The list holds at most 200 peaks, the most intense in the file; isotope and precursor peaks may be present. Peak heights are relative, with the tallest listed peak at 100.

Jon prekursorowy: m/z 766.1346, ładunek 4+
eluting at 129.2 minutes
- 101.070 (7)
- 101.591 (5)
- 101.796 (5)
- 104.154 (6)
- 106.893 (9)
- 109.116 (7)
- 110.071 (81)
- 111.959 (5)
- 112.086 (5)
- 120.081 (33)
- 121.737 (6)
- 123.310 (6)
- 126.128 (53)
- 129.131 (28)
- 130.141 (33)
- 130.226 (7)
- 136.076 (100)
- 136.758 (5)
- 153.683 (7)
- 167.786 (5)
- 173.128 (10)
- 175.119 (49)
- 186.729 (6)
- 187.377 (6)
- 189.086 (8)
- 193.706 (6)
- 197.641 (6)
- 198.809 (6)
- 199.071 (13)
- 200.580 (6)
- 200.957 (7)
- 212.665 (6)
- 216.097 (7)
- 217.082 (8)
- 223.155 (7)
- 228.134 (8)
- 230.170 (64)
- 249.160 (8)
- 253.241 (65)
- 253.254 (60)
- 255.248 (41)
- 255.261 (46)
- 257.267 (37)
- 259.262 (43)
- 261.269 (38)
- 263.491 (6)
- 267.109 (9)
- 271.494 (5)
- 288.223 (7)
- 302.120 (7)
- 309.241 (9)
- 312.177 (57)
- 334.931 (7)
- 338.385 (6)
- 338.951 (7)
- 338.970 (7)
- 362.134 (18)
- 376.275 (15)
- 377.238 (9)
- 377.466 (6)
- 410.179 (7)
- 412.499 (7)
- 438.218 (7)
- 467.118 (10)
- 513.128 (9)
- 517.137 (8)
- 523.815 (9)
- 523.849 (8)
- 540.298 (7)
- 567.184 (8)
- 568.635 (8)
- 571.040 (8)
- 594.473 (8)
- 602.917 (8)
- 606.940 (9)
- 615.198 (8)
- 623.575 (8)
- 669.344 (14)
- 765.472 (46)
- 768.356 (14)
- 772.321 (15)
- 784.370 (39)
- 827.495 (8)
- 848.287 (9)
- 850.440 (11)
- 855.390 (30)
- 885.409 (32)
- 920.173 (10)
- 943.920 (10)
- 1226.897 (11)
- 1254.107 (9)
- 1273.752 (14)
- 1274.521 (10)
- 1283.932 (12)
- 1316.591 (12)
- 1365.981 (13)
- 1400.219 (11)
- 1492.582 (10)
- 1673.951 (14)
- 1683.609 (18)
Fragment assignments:
175.119: y1
312.177: y2
772.321: y6
377.238: b1
540.298: b2
669.344: b3
784.370: b4
885.409: b5
410.179: y3-NH3
110.071: immonium H
112.086: immonium R-NH3
120.081: immonium F
136.076: immonium Y
230.170: cleaved tag
126.128: reporter ion
129.131: reporter ion
130.141: reporter ion
Peptide: (tmt)-FYEDTVNK(tmt)ENVIEHLEDTDHR
Chance of being right: 0.90
Mods: a TMT 6/10/11-plex tag on the N-terminus and a TMT 6/10/11-plex tag on K8 | Formula: C128[13C]8H207N33[15N]2O45 | Error: -3.3 ppm | Matched intensity: 38% | Stretches of unproven order: V6-L15, E16-D19

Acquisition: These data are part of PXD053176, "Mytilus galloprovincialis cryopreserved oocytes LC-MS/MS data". The sample under study is from Mytilus galloprovincialis. Conditions of this sample: material: oocytes; multiplexed conditions: seawater control, DMSO 1.5 M, ethylene glycol 1.5 M, each cryoprotectant with flash freezing or monitored slow freezing; fraction: 3. Proteins were cut into peptides with trypsin. These spectra were measured on LTQ Orbitrap Elite.